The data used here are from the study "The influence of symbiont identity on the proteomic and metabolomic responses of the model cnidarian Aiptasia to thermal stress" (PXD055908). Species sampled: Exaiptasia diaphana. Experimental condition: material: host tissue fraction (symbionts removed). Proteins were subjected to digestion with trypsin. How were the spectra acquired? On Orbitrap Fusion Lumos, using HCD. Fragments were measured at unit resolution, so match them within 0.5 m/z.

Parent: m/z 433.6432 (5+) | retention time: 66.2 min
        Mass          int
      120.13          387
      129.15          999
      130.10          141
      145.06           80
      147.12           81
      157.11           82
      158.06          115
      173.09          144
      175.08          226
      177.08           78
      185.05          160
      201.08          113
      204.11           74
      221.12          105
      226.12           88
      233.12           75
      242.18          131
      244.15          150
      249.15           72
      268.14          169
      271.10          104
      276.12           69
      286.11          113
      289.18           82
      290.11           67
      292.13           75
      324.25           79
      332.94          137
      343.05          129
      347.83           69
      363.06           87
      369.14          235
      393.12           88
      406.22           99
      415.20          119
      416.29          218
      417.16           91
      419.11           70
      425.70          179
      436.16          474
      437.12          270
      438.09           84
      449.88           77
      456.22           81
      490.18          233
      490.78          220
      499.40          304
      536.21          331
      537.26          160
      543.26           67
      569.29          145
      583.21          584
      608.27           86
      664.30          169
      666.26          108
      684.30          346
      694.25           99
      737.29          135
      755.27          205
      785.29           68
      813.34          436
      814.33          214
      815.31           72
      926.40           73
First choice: IKPPVKEDFIEGFKVFDR
P(correct): 99%
Mods: none; Formula: C103H158N24O27; Calculated monoisotopic mass: 2163.1728 Da; Mass error: +3.1 ppm; Backbone bonds with an ion: 10 of 17; Neutral mass: 2163.180 Da
Marked peaks:
mz,ion
120.13,imm(F)
158.06,y_1-NH3
175.08,y_1
242.18,b_2
268.14,b_5 2+
406.22,y_6 2+
436.16,b_4
437.12,y_3
438.09,y_3 iso1
499.40,y_8 2+
536.21,y_4
537.26,y_4 iso1
664.30,y_5
684.30,y_17 3+